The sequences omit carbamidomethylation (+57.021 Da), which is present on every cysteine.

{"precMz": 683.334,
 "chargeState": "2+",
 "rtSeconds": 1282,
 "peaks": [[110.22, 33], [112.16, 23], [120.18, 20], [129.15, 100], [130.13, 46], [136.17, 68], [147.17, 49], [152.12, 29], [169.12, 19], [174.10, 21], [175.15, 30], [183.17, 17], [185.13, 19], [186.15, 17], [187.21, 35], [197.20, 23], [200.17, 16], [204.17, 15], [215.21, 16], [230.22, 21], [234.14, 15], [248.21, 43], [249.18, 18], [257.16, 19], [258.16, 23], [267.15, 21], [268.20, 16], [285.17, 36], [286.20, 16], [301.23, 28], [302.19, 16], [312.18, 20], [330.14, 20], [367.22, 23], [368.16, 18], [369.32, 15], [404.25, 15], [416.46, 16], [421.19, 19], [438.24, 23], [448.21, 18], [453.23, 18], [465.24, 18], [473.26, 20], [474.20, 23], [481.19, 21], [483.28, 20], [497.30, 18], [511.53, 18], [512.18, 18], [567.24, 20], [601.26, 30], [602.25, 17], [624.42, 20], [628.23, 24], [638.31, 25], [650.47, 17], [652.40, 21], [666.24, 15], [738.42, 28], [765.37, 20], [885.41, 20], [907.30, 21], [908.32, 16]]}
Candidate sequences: {"LTEHFHYW(+3.99)TK": "90%"}
Formula: C65H88N16O17
Source protein: Formate dehydrogenase-O major subunit (fdoG, P32176)
Residues: 898-907
Organism: Escherichia coli
Residues whose order the peaks leave open: L1-T2, E3-H4
Assignments:
110.22,Imm-H
120.18,Imm-F
129.15,y1-H2O
136.17,Imm-Y
147.17,y1
187.21,a2
197.20,b2-H2O
215.21,b2
248.21,y2
421.19,y3-NH3
438.24,y3
453.23,a4
481.19,b4
601.26,y4
628.23,b5
738.42,y5
765.37,b6
885.41,y6

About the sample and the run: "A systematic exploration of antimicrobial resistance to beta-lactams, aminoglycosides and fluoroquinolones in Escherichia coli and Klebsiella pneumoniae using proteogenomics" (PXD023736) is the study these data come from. Sample origin: Escherichia coli. Sample details: material: cell pellet; medium: Mueller-Hinton II broth; time: overnight culture. Enzyme: trypsin. Mass spectrometer Orbitrap Fusion Lumos, fragmentation HCD. Fragment m/z values are accurate only to about 0.5.